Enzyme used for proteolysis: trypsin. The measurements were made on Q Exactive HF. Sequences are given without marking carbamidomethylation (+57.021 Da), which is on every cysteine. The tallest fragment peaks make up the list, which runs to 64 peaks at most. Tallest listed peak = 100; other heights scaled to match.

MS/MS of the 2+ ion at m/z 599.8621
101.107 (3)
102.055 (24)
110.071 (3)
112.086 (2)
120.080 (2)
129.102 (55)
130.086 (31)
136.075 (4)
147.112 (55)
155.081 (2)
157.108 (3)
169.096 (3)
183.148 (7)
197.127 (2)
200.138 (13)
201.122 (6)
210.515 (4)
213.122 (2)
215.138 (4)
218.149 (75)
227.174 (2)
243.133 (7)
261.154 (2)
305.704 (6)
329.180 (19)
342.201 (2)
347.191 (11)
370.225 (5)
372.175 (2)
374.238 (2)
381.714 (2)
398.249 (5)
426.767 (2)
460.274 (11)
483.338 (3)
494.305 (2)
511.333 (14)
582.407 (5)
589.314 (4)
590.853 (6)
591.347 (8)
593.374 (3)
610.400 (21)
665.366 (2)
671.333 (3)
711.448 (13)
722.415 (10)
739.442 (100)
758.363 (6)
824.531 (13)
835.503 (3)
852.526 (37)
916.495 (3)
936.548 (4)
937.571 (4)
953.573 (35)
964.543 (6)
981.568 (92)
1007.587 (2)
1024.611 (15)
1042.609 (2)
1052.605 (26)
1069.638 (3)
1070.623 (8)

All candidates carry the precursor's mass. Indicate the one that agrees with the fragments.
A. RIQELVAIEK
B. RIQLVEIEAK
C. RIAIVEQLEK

Option B: RIQLVEIEAK. b and y ions matched: 7 for A, 16 for B and 3 for C.

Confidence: 0.99
Fragment ions: 101.107 is imm(K), 102.055 is imm(E), 112.086 is imm(R-NH3), 129.102 is y1-H2O, 130.086 is y1-NH3, 147.112 is y1, 200.138 is y2-H2O, 201.122 is y2-NH3, 215.138 is int. EI-CO, 218.149 is y2, 243.133 is int. EI, 305.704 is b5++, 329.180 is y3-H2O, 342.201 is int. LVE, 347.191 is y3, 370.225 is b6++, 372.175 is int. EIE, 398.249 is b3, 426.767 is b7++, 460.274 is y4, 483.338 is a4, 494.305 is b4-NH3, 511.333 is b4, 582.407 is a5, 589.314 is y5, 590.853 is p-H2O++, 591.347 is p-NH3++, 593.374 is b5-NH3, 610.400 is b5, 711.448 is a6, 722.415 is b6-NH3, 739.442 is b6, 824.531 is a7, 835.503 is b7-NH3, 852.526 is b7, 953.573 is a8, 964.543 is b8-NH3, 981.568 is b8, 1024.611 is a9, 1042.609 is y9, 1052.605 is b9